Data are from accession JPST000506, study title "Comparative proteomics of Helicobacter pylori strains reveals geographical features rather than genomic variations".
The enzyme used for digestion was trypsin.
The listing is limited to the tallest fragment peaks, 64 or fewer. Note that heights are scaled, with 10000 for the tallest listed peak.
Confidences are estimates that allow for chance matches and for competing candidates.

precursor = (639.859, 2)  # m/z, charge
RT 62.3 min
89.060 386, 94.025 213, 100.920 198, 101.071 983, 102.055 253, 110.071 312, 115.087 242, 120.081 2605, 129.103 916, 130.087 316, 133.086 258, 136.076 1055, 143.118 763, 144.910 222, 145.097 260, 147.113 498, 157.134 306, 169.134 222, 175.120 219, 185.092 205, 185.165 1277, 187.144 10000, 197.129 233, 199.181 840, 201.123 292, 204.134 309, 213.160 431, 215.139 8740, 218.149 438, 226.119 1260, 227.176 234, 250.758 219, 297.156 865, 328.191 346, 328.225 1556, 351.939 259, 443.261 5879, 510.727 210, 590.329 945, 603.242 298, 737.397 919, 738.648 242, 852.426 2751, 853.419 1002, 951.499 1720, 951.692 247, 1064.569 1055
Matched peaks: immonium Q = 101.071; immonium F = 120.081; y1-H2O = 129.103; y1-NH3 = 130.087; y1 = 147.113; int(LV-CO) = 185.165; a2 = 187.144; b2-H2O = 197.129; int(LL-CO) = 199.181; y2-NH3 = 201.123; int(LV) = 213.160; b2 = 215.139; y2 = 218.149; int(PQ) = 226.119; int(LL) = 227.176; int(PQA) = 297.156; b3 = 328.225; y4 = 443.261; y5 = 590.329; y6 = 737.397; y7 = 852.426; y8 = 951.499; y9 = 1064.569
Best match: TLLVDFFPQAK
Estimated confidence: 0.99
Modified residues: none
Formula: C62H95N13O16
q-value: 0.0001
Measured neutral mass: 1277.703 Da
Stretches of unproven order: T1-L2, P8-Q9